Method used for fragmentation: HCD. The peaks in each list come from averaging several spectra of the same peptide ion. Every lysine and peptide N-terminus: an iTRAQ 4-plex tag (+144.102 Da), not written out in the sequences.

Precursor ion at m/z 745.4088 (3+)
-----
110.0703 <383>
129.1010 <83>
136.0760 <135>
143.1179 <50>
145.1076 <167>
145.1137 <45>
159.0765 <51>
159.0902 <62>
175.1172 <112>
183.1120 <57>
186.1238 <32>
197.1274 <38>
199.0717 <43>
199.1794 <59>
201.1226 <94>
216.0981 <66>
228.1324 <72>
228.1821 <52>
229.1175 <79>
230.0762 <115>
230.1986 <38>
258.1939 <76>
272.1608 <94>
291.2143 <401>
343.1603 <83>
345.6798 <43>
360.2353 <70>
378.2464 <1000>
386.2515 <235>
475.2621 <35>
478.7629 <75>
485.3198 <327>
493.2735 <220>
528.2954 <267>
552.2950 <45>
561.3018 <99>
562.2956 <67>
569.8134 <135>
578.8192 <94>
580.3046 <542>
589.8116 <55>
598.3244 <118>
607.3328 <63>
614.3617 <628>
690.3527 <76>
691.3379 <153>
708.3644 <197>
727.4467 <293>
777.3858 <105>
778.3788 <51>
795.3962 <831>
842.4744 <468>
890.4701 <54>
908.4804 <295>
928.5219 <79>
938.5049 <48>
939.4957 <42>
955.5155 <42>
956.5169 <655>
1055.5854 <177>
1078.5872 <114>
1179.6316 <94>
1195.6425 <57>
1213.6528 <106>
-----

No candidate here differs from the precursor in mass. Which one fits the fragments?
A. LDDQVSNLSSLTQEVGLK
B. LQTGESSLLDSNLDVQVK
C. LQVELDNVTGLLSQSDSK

The answer is C.

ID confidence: 99%
Interpreted peaks:
| m/z | ion |
|---|---|
| 145.1076 | whole tag |
| 159.0765 | int TG |
| 183.1120 | int VT-H2O |
| 201.1226 | int VT |
| 216.0981 | int SQ |
| 228.1324 | int QV |
| 229.1175 | int VE |
| 230.0762 | int DN |
| 230.1986 | a1 |
| 258.1939 | b1 |
| 272.1608 | int TGL |
| 291.2143 | y1 |
| 343.1603 | int LDN |
| 345.6798 | y5-H2O++ |
| 360.2353 | y2-H2O |
| 378.2464 | y2 |
| 386.2515 | b2 |
| 475.2621 | y3-H2O |
| 485.3198 | b3 |
| 493.2735 | y3 |
| 562.2956 | y4-H2O |
| 580.3046 | y4 |
| 614.3617 | b4 |
| 690.3527 | y5-H2O |
| 691.3379 | y5-NH3 |
| 708.3644 | y5 |
| 727.4467 | b5 |
| 777.3858 | y6-H2O |
| 778.3788 | y6-H2O isotope |
| 795.3962 | y6 |
| 842.4744 | b6 |
| 890.4701 | y7-H2O |
| 908.4804 | y7 |
| 928.5219 | a7 |
| 938.5049 | b7-H2O |
| 939.4957 | b7-NH3 |
| 956.5169 | b7 |
| 1055.5854 | b8 |
| 1078.5872 | y9 |
| 1179.6316 | y10 |
| 1195.6425 | b10-H2O |
| 1213.6528 | b10 |